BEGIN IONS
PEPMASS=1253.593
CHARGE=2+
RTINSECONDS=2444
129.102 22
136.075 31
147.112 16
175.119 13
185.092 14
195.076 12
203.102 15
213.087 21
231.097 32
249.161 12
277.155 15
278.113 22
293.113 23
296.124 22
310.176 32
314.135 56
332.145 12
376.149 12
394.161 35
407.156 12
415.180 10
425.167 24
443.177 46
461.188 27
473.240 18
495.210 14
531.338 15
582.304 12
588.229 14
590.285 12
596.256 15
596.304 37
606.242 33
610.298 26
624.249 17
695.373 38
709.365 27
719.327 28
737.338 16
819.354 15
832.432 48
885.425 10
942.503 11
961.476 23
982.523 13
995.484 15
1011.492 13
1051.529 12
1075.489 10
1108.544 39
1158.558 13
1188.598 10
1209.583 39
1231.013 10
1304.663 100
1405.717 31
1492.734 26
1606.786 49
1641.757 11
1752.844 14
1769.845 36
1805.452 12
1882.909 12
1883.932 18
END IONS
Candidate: ETTEYLYNSTPVFEHVGASAYK
Confidence in the match: very strong, 99%
Cleavages seen: 16 of 21
Peak labels: [(147.112, "y(1)"), (310.176, "y(2)"), (596.304, "y(6)"), (695.373, "y(7)"), (832.432, "y(8)"), (961.476, "y(9)"), (1108.544, "y(10)"), (1304.663, "y(12)"), (1405.717, "y(13)"), (1492.734, "y(14)"), (1606.786, "y(15)"), (1769.845, "y(16)"), (885.425, "y(16)(2+)"), (231.097, "b(2)"), (332.145, "b(3)"), (461.188, "b(4)"), (624.249, "b(5)"), (737.338, "b(6)"), (129.102, "y(1)-H2O"), (213.087, "b(2)-H2O"), (314.135, "b(3)-H2O"), (443.177, "b(4)-H2O"), (606.242, "b(5)-H2O"), (719.327, "b(6)-H2O"), (203.102, "a(2)"), (596.256, "a(5)"), (249.161, "int. YL-CO"), (277.155, "int. YL"), (278.113, "int. YN"), (293.113, "int. EY"), (376.149, "int. TEY-H2O"), (394.161, "int. TEY"), (473.240, "int. PVFE"), (495.210, "int. TTEY"), (610.298, "int. PVFEH"), (709.365, "int. PVFEHV"), (136.075, "imm(Y)")]

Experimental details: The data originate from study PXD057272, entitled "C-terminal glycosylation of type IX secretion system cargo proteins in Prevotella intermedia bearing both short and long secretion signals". Sample organism: Prevotella intermedia ATCC 25611 = DSM 20706. Recorded for this sample: strain: ATCC 25611; medium: brain-heart infusion and tryptic soy broth with hemin, vitamin K and cysteine; time: 24 h growth. The proteins had been digested by trypsin. Acquisition was done on Orbitrap Fusion Lumos.